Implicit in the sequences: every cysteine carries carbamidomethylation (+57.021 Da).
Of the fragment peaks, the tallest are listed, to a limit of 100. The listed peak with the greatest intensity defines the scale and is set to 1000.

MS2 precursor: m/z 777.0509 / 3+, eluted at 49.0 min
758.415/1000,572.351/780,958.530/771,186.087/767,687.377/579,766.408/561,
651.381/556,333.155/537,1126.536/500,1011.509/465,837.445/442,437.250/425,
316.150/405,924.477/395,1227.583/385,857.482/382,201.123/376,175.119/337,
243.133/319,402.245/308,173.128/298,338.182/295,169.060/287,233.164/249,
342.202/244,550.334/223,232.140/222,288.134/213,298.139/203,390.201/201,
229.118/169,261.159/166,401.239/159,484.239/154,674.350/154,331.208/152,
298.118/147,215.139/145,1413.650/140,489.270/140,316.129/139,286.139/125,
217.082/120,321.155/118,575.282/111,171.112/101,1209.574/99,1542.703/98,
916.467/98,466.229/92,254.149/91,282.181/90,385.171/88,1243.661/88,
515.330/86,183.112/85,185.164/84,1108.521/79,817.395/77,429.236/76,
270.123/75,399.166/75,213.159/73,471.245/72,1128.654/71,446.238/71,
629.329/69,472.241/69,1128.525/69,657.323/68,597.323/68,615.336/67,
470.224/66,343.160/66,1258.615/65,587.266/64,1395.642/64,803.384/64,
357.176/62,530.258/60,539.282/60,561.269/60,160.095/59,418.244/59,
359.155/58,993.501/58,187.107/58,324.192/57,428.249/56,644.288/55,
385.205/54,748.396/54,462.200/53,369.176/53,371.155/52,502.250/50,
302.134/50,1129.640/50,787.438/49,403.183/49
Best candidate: GQFIEVIEWTDSSADTIVYR - 0.99
Modifications: none | Formula: C105H157N25O35 | Monoisotopic mass: 2328.1274 Da | Precursor mass error: +1.5 ppm | Share of listed intensity explained: 53% | Bond coverage: 18 of 19 | Protein's organism: Acetivibrio thermocellus | Stretches of unproven order: G1-Q2
Annotated peaks: 175.12 = y1+, 338.18 = y2+, 437.25 = y3+, 550.33 = y4+, 651.38 = y5+, 766.41 = y6+, 837.45 = y7+, 924.48 = y8+, 1011.51 = y9+, 1126.54 = y10+, 1227.58 = y11+, 1413.65 = y12+, 1542.70 = y13+, 186.09 = b2+, 333.16 = b3+, 446.24 = b4+, 575.28 = b5+, 674.35 = b6+, 787.44 = b7+, 321.16 = y2-NH3+, 748.40 = y6-H2O+, 993.50 = y9-H2O+, 1108.52 = y10-H2O+, 1209.57 = y11-H2O+, 1395.64 = y12-H2O+, 169.06 = b2-NH3+, 316.13 = b3-NH3+, 657.32 = b6-NH3+, 418.24 = a4+, 185.16 = internal VI-CO, 213.16 = internal VI, 215.14 = internal TI, 217.08 = internal TD, 229.12 = internal EV, 233.16 = internal FI-CO, 243.13 = internal IE, 261.16 = internal FI, 270.12 = internal WT-H2O, 288.13 = internal WT, 324.19 = internal IEV-H2O, 342.20 = internal IEV, 390.20 = internal FIE, 471.25 = internal EVIE, 489.27 = internal FIEV, 530.26 = internal IEWT
Another precursor seems to contribute: LSDISVSDVGLDGITVADGLAVGR (3+), giving 201.12 = b2+, 232.14 = y2+, 316.15 = b3+, 331.21 = y3+, 402.25 = y4+, 429.24 = b4+, 515.33 = y5+, 572.35 = y6+, 615.34 = b6+, 687.38 = y7+, 758.42 = y8+, 817.40 = b8+, 857.48 = y9+, 916.47 = b9+, 958.53 = y10+, 1243.66 = y13+, 1258.62 = b13+

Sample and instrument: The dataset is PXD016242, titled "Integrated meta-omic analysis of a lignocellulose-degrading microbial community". Sample conditions: organism: SEM1b microbial consortium (Ruminiclostridium thermocellum, Coprothermobacter proteolyticus, Methanothermobacter thermautotrophicus and others); material: cells from culture; medium: spruce cellulose medium; time: 18 h. Protein digestion was performed with trypsin. Measured on Q Exactive (HCD).